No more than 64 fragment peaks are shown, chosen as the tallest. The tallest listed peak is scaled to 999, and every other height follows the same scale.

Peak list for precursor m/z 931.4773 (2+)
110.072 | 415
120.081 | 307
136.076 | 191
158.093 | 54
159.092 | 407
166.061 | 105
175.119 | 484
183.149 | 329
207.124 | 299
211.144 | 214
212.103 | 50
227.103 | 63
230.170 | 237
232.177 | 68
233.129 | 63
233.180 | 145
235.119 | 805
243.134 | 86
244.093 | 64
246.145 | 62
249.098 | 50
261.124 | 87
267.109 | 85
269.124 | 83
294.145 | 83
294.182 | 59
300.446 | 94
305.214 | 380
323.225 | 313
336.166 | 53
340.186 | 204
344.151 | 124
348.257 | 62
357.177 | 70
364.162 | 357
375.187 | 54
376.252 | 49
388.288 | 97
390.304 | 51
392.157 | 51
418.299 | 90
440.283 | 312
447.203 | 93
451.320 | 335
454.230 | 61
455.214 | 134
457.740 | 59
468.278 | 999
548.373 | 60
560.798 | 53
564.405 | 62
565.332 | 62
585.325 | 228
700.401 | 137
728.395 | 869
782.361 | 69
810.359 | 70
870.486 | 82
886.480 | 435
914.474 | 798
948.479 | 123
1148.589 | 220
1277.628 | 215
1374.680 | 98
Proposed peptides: {"(+304.21)-YPYWPHQ(+0.98)PIENL": "99%"}
Calculated monoisotopic mass: 1860.9371 Da | Precursor mass error: +1.6 ppm | Share of listed intensity explained: 72% | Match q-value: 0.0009 | Organism: Homo sapiens | Measured neutral mass: 1860.940 Da | Order not shown by the fragments: P5-H6, N11-L12
Fragment ions: 246.145 [y2]; 375.187 [y3]; 585.325 [y5]; 948.479 [y8]; 468.278 [b1]; 565.332 [b2]; 728.395 [b3]; 914.474 [b4]; 1148.589 [b6]; 1277.628 [b7]; 1374.680 [b8]; 357.177 [y3-H2O]; 440.283 [a1]; 700.401 [a3]; 886.480 [a4]; 183.149 [internal PI-CO]; 207.124 [internal PH-CO]; 211.144 [internal PI]; 227.103 [internal Q(+0.98)P]; 233.129 [internal PY-CO]; 235.119 [internal PH]; 243.134 [internal IE]; 244.093 [internal EN]; 261.124 [internal PY]; 267.109 [internal HQ(+0.98)]; 340.186 [internal Q(+0.98)PI]; 364.162 [internal PHQ(+0.98)]; 447.203 [internal PYW]; 454.230 [internal PIEN]; 810.359 [internal PYWPHQ(+0.98)]; 110.072 [imm. H]; 136.076 [imm. Y]; 159.092 [imm. W]; 305.214 [cleaved tag]

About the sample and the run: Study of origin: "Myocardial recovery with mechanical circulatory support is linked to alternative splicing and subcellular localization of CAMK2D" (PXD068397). The sample was sourced from Homo sapiens. Cleavage enzyme: trypsin. The instrument used was Q Exactive HF-X. Multiply charged fragments may be listed at their singly charged m/z, since the data were charge-deconvoluted.